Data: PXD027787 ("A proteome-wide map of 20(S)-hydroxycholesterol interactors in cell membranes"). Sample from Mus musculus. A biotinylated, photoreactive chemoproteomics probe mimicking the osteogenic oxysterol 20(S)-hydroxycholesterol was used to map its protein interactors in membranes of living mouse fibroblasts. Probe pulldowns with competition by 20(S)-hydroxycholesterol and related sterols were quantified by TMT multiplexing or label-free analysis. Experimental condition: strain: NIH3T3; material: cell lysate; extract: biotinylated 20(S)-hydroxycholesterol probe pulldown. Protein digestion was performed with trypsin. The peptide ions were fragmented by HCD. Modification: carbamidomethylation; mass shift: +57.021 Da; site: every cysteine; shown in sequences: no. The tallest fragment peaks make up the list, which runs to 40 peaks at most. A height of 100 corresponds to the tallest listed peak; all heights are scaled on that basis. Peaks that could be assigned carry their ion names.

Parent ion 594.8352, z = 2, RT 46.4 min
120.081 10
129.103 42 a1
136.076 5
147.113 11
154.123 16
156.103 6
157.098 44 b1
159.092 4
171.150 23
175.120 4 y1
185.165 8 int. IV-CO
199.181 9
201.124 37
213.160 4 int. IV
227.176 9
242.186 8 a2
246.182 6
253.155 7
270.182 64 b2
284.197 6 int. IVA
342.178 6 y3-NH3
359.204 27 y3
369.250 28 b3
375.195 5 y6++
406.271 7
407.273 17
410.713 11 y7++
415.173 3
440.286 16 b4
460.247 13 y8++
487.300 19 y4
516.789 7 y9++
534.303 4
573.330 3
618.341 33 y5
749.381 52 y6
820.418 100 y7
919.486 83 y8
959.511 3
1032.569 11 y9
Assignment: (+43.01)-LIVAMMKPSR, probability 85%
Modified residues: carbamylation on the N-terminus | Calculated mass: 1187.6519 Da | Backbone bonds with an ion: 8 of 9 | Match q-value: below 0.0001 | Source protein: Annexin A5 (Anxa5, P48036) | Location: 78-87 | Taxon: Mus musculus